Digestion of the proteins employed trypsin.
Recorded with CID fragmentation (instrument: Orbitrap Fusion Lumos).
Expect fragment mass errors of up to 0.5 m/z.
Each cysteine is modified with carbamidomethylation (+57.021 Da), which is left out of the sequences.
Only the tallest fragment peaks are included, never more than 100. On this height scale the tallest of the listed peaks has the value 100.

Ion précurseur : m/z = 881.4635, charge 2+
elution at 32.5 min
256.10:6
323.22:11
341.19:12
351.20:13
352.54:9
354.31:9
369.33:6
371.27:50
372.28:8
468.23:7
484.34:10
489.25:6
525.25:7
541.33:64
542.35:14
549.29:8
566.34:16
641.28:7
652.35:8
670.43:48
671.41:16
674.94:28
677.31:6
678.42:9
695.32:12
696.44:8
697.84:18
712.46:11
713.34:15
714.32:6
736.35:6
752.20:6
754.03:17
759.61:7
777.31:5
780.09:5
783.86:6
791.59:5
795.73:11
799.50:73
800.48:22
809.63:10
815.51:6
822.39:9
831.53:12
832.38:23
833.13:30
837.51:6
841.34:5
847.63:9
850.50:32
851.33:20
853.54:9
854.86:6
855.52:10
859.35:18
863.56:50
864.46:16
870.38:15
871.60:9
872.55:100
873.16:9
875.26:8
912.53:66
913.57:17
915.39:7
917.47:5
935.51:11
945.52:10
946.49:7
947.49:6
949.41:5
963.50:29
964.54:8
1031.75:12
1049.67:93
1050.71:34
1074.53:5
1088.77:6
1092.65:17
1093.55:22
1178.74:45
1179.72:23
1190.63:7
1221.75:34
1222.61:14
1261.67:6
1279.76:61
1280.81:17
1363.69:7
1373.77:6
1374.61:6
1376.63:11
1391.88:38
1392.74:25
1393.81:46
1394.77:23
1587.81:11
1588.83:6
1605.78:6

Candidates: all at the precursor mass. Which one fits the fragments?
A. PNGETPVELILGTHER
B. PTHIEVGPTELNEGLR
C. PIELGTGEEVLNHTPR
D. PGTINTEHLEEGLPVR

D. Matched b and y ions stand at 6 for A, 5 for B, 3 for C and 24 for D.

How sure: almost certain, 99%
Marked peaks: 256.10 [b3], 351.20 [b4-H2O], 354.31 [y3-NH3], 369.33 [b4], 371.27 [y3], 372.28 [y3 M+1], 484.34 [y4], 541.33 [y5], 542.35 [y5 M+1], 566.34 [b6-H2O], 670.43 [y6], 671.41 [y6 M+1], 713.34 [b7], 714.32 [b7 M+1], 754.03 [y13^2], 799.50 [y7], 800.48 [y7 M+1], 833.13 [y15^2], 850.50 [b8], 851.33 [b8 M+1], 872.55 [precursor-H2O^2], 912.53 [y8], 913.57 [y8 M+1], 945.52 [b9-H2O], 963.50 [b9], 964.54 [b9 M+1], 1049.67 [y9], 1050.71 [y9 M+1], 1074.53 [b10-H2O], 1092.65 [b10], 1178.74 [y10], 1179.72 [y10 M+1], 1221.75 [b11], 1222.61 [b11 M+1], 1279.76 [y11], 1280.81 [y11 M+1], 1363.69 [a13], 1373.77 [b13-H2O], 1374.61 [b13-H2O M+1], 1391.88 [b13], 1392.74 [b13 M+1], 1393.81 [y12], 1394.77 [y12 M+1], 1587.81 [b15], 1588.83 [b15 M+1]